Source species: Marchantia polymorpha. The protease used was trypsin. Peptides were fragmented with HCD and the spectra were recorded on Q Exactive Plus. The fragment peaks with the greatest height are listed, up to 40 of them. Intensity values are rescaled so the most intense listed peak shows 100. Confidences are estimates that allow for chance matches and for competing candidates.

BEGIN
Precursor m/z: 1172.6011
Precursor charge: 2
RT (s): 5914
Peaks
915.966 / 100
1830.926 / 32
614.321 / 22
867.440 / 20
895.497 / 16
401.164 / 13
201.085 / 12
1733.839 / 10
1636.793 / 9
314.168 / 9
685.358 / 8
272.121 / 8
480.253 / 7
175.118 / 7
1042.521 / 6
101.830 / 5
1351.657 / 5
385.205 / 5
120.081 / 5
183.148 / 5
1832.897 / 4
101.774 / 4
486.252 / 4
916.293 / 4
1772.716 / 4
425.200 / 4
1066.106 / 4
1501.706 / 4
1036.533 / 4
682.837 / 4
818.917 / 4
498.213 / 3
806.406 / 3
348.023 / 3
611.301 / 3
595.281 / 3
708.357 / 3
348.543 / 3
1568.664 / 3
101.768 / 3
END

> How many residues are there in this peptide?
It has 21 residues.

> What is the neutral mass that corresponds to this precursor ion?
That works out to 2343.188 Da: (m/z − 1.00728) × 2.

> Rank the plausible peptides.
AEAELPPPEFQVSQLIDSFAR
Assignment confidence: 0.90

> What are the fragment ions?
{"y1": 175.118, "y4": 480.253, "y5": 595.281, "y9": 1036.533, "y14^2+": 818.917, "y15^2+": 867.440, "y16": 1830.926, "y16^2+": 915.966, "b2": 201.085, "b3": 272.121, "b4": 401.164, "b6": 611.301, "b7": 708.357, "b15": 1636.793, "internal AEL": 314.168, "imm. F": 120.081}

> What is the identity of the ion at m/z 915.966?
m/z 915.966 is due to y16^2+, that is, the last 16 residues (PPPEFQVSQLIDSFAR), charge 2+.

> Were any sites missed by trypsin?
No missed sites.

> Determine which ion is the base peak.
m/z 915.966 is identified as y16^2+, representing the last 16 residues (PPPEFQVSQLIDSFAR), charge 2+.